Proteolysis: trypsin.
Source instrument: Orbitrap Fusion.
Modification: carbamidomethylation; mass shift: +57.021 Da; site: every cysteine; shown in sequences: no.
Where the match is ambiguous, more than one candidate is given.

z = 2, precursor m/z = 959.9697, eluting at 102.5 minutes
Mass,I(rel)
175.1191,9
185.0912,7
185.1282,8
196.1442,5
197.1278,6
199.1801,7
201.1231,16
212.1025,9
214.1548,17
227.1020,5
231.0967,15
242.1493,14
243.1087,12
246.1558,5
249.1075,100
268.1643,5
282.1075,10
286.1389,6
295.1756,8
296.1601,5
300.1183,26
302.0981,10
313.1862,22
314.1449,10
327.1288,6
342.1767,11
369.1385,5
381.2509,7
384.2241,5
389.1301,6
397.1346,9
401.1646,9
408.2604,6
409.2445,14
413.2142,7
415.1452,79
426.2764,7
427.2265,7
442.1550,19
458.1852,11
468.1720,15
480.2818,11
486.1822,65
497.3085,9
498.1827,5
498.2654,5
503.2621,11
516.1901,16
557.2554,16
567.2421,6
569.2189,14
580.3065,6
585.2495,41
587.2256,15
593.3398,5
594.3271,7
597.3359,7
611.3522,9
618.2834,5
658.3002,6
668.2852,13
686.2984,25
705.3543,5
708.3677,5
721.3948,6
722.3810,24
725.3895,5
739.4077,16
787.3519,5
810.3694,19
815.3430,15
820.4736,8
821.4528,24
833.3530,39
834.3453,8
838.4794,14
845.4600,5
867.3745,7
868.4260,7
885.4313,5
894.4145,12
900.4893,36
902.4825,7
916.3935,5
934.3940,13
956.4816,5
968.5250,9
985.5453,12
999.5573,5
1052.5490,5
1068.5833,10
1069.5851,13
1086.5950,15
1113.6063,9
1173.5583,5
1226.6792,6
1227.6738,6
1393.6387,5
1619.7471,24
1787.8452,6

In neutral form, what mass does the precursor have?
1917.925 Da, calculated as (m/z − 1.00728) × 2.

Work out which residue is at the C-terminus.
Glutamate, E.

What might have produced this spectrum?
{"QIALANQVFTPSDDAVTE": "99%"}

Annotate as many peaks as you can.
y2+ 249.1075; y8+ 833.3530; y9+ 934.3940; b2+ 242.1493; b3+ 313.1862; b4+ 426.2764; b5+ 497.3085; b6+ 611.3522; b7+ 739.4077; b8+ 838.4794; b9+ 985.5453; b10+ 1086.5950; y2-H2O+ 231.0967; y8-H2O+ 815.3430; y9-H2O+ 916.3935; b3-H2O+ 295.1756; b3-NH3+ 296.1601; b4-H2O+ 408.2604; b4-NH3+ 409.2445; b5-NH3+ 480.2818; b6-H2O+ 593.3398; b6-NH3+ 594.3271; b7-H2O+ 721.3948; b7-NH3+ 722.3810; b8-H2O+ 820.4736; b8-NH3+ 821.4528; b9-NH3+ 968.5250; b10-H2O+ 1068.5833; a2+ 214.1548; int. PSD-H2O 282.1075; int. TPS 286.1389; int. PSD 300.1183; int. DDA 302.0981; int. ANQ 314.1449; int. NQV 342.1767; int. SDDA 389.1301; int. TPSD 401.1646; int. ANQV 413.2142; int. PSDD 415.1452; int. LANQ 427.2265; int. PSDDA 486.1822; int. PSDDAV 585.2495